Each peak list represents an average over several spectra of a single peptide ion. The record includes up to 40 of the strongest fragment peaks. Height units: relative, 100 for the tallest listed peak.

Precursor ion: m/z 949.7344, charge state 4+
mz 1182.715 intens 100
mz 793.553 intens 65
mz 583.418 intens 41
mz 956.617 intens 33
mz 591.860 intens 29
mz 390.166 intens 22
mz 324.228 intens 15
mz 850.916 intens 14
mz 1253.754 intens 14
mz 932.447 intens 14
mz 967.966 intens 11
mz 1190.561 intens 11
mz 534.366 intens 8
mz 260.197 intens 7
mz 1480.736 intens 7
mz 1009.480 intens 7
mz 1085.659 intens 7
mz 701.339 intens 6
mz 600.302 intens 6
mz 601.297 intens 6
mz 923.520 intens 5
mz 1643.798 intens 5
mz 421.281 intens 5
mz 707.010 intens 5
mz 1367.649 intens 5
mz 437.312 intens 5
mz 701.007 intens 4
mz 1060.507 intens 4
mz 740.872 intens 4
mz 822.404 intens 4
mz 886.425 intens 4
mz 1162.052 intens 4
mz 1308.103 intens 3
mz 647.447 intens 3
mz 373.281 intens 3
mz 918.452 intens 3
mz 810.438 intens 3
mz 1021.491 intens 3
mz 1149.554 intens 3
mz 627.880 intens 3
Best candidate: SIDREKYEQFALYGYATTADGYAPEYPLPLIIK - very high
Modifications: none
Formula: C178H263N39O53
Calculated monoisotopic mass: 3794.9083 Da
Matched intensity: 93%
Bond coverage: 19 of 32
Residues whose order the peaks leave open: S1-E5, K6-E8, F10-A11, T17-D20, P27-L28, P29-L30, I32-K33
Ion assignments: 1182.72 -> y10+, 793.55 -> y7+, 583.42 -> y5+, 956.62 -> y8+, 591.86 -> y10++, 390.17 -> int. PEY, 324.23 -> int. LPL, 850.92 -> b14++, 1253.75 -> y11+, 932.45 -> b15++, 967.97 -> b16++, 1190.56 -> b21++, 534.37 -> int. PLPLI, 260.20 -> y2+, 1480.74 -> b12+, 1009.48 -> b17-H2O++, 1085.66 -> y9+, 600.30 -> int. PEYPL, 601.30 -> b5+, 1643.80 -> b13+, 421.28 -> int. PLPL, 1367.65 -> b11+, 437.31 -> int. LPLI, 1060.51 -> b18-NH3++, 740.87 -> b12++, 822.40 -> b13++, 1162.05 -> b20++, 647.45 -> int. PLPLII, 373.28 -> y3+, 1021.49 -> b8+, 1149.55 -> b9+

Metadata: Sampled organism(s): Homo sapiens. Fragmentation method: HCD.